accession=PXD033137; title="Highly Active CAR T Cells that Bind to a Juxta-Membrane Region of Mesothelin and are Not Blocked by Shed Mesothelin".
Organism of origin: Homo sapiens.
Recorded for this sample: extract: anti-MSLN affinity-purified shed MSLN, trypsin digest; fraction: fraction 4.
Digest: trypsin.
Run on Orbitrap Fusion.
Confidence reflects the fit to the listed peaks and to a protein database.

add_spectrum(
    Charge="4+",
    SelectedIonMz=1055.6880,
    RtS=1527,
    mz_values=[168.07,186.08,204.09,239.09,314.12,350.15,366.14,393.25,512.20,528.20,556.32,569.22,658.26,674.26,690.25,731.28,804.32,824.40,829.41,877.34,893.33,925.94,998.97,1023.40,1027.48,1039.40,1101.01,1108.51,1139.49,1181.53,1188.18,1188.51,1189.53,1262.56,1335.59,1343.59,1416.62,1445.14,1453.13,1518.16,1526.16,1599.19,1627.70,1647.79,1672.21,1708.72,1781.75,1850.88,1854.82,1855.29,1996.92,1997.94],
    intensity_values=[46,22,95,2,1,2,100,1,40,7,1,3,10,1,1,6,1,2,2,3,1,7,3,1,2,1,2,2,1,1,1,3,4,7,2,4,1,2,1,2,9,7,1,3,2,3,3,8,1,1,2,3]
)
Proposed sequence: LAFQNMNGSEYFVK carrying about 2571 Da of N-glycan of unsettled composition, taking the precursor as the M+1 isotope peak (90%)
Interpreted peaks:
ox HexNAc-2H2O: 168.07
ox HexNAc-H2O: 186.08
ox HexNAc: 204.09
ox HexHexNAc: 366.14
y3: 393.25
ox HexHexNAcFuc: 512.20
ox Hex2HexNAc: 528.20
y4: 556.32
Y0(2+): 824.40
y7: 829.41
Y1(2+): 925.94
Y1+Fuc(2+): 998.97
Y2(2+): 1027.48
Y3(2+): 1108.51
y10: 1188.51
Y4(2+): 1189.53
Y0: 1647.79
Y1: 1850.88
Y1+Fuc: 1996.92
Y1+Fuc isotope: 1997.94